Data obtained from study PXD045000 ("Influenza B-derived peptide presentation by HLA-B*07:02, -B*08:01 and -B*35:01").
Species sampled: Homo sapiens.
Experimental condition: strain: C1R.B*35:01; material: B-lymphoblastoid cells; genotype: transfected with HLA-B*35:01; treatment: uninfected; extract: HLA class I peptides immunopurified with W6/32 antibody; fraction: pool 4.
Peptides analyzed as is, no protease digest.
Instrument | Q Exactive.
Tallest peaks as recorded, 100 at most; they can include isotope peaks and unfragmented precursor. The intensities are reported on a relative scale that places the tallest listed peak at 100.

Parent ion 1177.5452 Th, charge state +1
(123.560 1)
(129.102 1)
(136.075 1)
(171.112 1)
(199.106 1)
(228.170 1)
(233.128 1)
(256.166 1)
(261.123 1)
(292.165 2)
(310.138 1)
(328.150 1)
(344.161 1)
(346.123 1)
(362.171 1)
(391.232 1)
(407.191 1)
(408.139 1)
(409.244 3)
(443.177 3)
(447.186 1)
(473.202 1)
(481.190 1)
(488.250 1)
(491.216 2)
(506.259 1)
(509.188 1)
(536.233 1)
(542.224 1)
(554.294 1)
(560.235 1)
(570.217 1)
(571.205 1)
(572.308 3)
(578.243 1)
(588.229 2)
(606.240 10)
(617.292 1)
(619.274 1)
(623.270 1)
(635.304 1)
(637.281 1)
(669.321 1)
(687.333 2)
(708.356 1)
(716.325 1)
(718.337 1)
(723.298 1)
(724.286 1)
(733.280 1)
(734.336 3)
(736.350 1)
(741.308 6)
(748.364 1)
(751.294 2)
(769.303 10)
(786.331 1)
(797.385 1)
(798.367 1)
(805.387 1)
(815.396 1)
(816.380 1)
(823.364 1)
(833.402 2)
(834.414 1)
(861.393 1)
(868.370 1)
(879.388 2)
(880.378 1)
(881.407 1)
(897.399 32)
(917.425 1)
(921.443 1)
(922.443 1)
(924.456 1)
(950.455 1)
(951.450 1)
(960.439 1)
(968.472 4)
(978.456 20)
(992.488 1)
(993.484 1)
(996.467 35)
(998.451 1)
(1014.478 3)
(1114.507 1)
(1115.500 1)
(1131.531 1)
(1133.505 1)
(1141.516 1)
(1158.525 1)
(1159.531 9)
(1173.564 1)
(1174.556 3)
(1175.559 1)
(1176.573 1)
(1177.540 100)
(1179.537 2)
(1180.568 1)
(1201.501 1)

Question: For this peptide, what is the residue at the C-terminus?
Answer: That is tyrosine (Y).

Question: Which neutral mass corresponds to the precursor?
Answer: Computed: 1176.538 Da. Method: (m/z − 1.00728) × 1.

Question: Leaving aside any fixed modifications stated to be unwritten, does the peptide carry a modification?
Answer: No, none.

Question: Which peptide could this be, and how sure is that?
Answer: YPTEDYKVY - 0.99

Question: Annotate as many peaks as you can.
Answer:
- 136.075: imm(Y)
- 171.112: int PT-28
- 199.106: int PT
- 228.170: int KV
- 233.128: a2
- 261.123: b2
- 292.165: int YK
- 310.138: int PTE-18
- 328.150: int PTE
- 346.123: int TED
- 362.171: b3
- 391.232: y3-18
- 407.191: int DYK
- 408.139: int EDY
- 409.244: y3
- 443.177: int PTED
- 473.202: b4-18
- 491.216: b4
- 506.259: int DYKV
- 509.188: int TEDY
- 536.233: int EDYK
- 554.294: y4-18
- 572.308: y4
- 578.243: a5
- 588.229: b5-18
- 606.240: b5
- 669.321: y5-18
- 687.333: y5
- 734.336: int PTEDYK
- 741.308: a6
- 751.294: b6-18
- 769.303: b6
- 798.367: y6-18
- 816.380: y6
- 879.388: b7-18
- 880.378: b7-17
- 897.399: b7
- 917.425: y7
- 968.472: a8
- 978.456: b8-18
- 996.467: b8
- 1014.478: y8
- 1159.531: precursor-18
- 1177.540: precursor

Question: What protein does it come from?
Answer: Trafficking protein particle complex subunit 2-like protein (TRAPPC2L, Q9UL33), residues 62 to 70.